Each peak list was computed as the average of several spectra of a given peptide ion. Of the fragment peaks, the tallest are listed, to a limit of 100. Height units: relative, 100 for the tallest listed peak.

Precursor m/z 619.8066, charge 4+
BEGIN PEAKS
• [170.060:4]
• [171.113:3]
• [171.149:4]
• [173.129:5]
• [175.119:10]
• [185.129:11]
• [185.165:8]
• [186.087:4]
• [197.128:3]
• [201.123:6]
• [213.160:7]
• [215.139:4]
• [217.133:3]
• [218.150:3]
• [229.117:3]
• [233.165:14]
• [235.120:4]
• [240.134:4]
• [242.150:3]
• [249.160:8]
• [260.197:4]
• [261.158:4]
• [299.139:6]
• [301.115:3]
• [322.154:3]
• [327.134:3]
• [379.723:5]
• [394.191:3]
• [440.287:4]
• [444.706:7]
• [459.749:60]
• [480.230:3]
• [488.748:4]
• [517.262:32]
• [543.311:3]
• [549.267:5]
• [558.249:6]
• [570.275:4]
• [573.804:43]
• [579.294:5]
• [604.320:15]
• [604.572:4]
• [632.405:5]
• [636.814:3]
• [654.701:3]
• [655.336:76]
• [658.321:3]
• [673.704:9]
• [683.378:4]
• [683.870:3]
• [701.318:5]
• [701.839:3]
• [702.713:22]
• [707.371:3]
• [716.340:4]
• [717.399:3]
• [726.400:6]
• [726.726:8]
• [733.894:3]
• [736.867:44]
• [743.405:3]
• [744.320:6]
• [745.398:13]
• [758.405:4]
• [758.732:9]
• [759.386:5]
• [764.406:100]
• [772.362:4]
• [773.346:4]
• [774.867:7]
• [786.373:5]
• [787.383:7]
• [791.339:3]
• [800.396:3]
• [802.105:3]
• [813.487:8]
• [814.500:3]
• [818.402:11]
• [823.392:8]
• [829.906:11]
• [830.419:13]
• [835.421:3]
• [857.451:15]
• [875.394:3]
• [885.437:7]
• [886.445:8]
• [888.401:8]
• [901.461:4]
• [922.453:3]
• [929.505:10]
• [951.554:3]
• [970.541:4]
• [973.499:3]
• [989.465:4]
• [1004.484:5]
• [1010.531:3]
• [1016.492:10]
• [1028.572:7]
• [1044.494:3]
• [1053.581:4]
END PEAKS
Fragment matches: y1 = 175.119, y5 = 604.320, y8 2+ = 459.749, y9 2+ = 517.262, y10 2+ = 573.804, y11 2+ = 655.336, y12 2+ = 736.867, y13 2+ = 829.906, y15 2+ = 922.453, b2 = 261.158, b7 = 818.402, b8 = 1004.484, y8-NH3 = 901.461, y9-NH3 = 1016.492, b7-H2O = 800.396, a2 = 233.165, internal GQ = 186.087, internal ID-CO = 201.123, internal ID = 229.117, internal YY-CO = 299.139, internal N[Deamidated]GQ = 301.115, internal YY = 327.134, y13 2+ isotope = 830.419
Hits:
1) FLKEN[Deamidated]GQWYYIDGTRPQFGR, 99%
Mods: deamidation on N5; Chemical formula: C115H162N30O32; Share of listed intensity explained: 44%; Bond coverage: 10 of 19; From protein: UPF0225 protein YchJ (ychJ, P37052); Protein positions: 115-134; Residues the ladder does not order: F1-L2, K3-N5, G6-Q7, G13-R15, P16-G19

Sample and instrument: Species sampled: Escherichia coli. Tandem mass spectra were obtained by HCD.